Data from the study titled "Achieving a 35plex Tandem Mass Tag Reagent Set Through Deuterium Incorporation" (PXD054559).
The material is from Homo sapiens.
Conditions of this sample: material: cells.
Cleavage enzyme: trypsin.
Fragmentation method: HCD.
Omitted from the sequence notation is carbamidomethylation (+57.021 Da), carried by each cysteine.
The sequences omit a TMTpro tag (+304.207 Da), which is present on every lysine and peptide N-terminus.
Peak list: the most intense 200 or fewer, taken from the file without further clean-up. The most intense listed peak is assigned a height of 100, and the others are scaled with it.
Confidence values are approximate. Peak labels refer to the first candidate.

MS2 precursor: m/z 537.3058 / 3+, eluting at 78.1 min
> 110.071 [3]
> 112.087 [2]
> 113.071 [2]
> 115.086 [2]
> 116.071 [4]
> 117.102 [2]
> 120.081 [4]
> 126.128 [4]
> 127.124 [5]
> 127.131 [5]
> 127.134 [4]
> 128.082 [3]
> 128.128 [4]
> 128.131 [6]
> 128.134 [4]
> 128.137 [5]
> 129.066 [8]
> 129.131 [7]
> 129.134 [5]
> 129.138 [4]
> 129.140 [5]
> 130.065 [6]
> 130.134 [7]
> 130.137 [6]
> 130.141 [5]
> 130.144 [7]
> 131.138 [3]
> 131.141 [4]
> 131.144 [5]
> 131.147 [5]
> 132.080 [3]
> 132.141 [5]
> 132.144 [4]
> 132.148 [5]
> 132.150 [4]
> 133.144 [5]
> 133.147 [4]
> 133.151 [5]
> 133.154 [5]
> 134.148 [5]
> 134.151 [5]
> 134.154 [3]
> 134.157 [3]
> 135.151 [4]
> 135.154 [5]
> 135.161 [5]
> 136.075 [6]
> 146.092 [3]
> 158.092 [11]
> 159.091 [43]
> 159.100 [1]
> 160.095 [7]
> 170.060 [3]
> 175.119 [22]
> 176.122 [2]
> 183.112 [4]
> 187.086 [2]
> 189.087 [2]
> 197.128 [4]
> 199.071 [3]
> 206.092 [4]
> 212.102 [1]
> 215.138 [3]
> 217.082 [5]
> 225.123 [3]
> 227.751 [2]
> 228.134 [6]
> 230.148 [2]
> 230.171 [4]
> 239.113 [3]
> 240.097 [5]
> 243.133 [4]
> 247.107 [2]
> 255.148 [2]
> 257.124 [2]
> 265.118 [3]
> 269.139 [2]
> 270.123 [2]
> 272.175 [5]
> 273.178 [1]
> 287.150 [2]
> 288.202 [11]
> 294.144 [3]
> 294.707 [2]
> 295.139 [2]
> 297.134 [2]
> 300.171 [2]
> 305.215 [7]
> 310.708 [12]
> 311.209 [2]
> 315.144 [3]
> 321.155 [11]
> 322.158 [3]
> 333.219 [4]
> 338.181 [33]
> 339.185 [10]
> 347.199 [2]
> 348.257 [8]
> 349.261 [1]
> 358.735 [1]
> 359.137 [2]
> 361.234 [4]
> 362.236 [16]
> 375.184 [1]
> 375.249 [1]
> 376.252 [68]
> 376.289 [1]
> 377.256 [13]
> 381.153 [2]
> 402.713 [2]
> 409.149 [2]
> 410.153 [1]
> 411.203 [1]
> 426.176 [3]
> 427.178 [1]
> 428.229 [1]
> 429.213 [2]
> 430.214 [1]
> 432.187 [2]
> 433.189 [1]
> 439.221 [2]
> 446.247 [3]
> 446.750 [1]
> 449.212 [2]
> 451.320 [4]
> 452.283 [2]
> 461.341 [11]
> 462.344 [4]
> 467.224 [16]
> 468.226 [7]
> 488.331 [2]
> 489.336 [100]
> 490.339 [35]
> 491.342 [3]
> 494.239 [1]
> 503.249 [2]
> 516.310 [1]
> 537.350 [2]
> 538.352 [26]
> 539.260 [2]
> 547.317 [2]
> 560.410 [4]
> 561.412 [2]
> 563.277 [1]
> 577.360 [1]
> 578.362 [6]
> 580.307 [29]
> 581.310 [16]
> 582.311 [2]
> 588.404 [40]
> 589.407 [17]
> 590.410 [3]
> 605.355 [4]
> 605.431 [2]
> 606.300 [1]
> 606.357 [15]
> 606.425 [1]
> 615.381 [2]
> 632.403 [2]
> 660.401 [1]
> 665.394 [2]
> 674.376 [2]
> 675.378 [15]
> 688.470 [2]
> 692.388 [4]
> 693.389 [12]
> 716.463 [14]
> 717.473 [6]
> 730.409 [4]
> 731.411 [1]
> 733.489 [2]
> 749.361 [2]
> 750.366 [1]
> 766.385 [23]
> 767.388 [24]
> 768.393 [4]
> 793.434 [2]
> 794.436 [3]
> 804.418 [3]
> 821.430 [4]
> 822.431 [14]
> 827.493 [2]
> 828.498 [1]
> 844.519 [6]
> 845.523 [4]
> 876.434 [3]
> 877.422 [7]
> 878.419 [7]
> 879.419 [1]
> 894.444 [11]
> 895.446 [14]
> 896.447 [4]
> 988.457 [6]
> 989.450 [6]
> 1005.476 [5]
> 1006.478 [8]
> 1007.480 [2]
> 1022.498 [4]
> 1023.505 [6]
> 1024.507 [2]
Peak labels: 175.119 [y1 +R], 338.181 [y2 +Y], 467.224 [y3 +E], 580.307 [y4 +L], 766.385 [y5 +W], 894.444 [y6 +Q], 1022.498 [y7 +Q], 376.252 [b1 +A], 489.336 [b2 +I], 588.404 [b3 +V], 716.463 [b4 +Q], 844.519 [b5 +Q], 158.092 [y1-NH3], 321.155 [y2-NH3], 449.212 [y3-H2O], 563.277 [y4-NH3], 749.361 [y5-NH3], 375.184 [y5-NH3++], 876.434 [y6-H2O], 877.422 [y6-NH3], 1005.476 [y7-NH3], 827.493 [b5-NH3], 348.257 [a1], 461.341 [a2], 560.410 [a3], 688.470 [a4], 215.138 [int. LE-CO], 225.123 [int. LE-H2O], 228.134 [int. VQ], 243.133 [int. LE], 257.124 [int. QQ], 272.175 [int. WL-CO], 287.150 [int. QW-CO], 300.171 [int. WL], 315.144 [int. QW], 411.203 [int. WLE-H2O], 428.229 [int. QWL], 429.213 [int. WLE], 112.087 [imm(R-NH3)], 136.075 [imm(Y)], 159.091 [imm(W)], 305.215 [tag ion], 126.128 [reporter ion], 127.124 [reporter ion], 127.131 [reporter ion], 127.134 [reporter ion], 128.128 [reporter ion], 128.131 [reporter ion], 128.134 [reporter ion], 128.137 [reporter ion], 129.131 [reporter ion], 129.134 [reporter ion], 129.138 [reporter ion], 129.140 [reporter ion], 130.134 [reporter ion], 130.137 [reporter ion], 130.141 [reporter ion], 130.144 [reporter ion], 131.138 [reporter ion], 131.141 [reporter ion], 131.144 [reporter ion], 131.147 [reporter ion], 132.141 [reporter ion], 132.144 [reporter ion], 132.148 [reporter ion], 132.150 [reporter ion], 133.144 [reporter ion], 133.147 [reporter ion], 133.151 [reporter ion], 133.154 [reporter ion], 134.148 [reporter ion], 134.151 [reporter ion], 134.154 [reporter ion], 134.157 [reporter ion], 135.151 [reporter ion], 135.154 [reporter ion], 135.161 [reporter ion], 160.095 [imm(W) isotope], 176.122 [y1 isotope], 273.178 [int. WL-CO isotope], 322.158 [y2-NH3 isotope], 339.185 [y2 isotope], 349.261 [a1 isotope], 377.256 [b1 isotope], 462.344 [a2 isotope], 468.226 [y3 isotope], 490.339 [b2 isotope], 491.342 [b2 2nd isotope], 561.412 [a3 isotope], 581.310 [y4 isotope], 582.311 [y4 2nd isotope], 589.407 [b3 isotope], 590.410 [b3 2nd isotope], 717.473 [b4 isotope], 750.366 [y5-NH3 isotope], 828.498 [b5-NH3 isotope], 845.523 [b5 isotope], 878.419 [y6-NH3 isotope], 879.419 [y6-NH3 2nd isotope]
Putative peptide: AIVQQWLEYR, 0.99
Calculated mass: 1608.8949 Da | Mass error: +0.4 ppm | Bond coverage: 9 of 9 | Source protein: Eukaryotic translation elongation factor 1 epsilon-1 (EEF1E1, O43324) | Location: 69-78 | Species: Homo sapiens | Precursor neutral mass: 1608.896 Da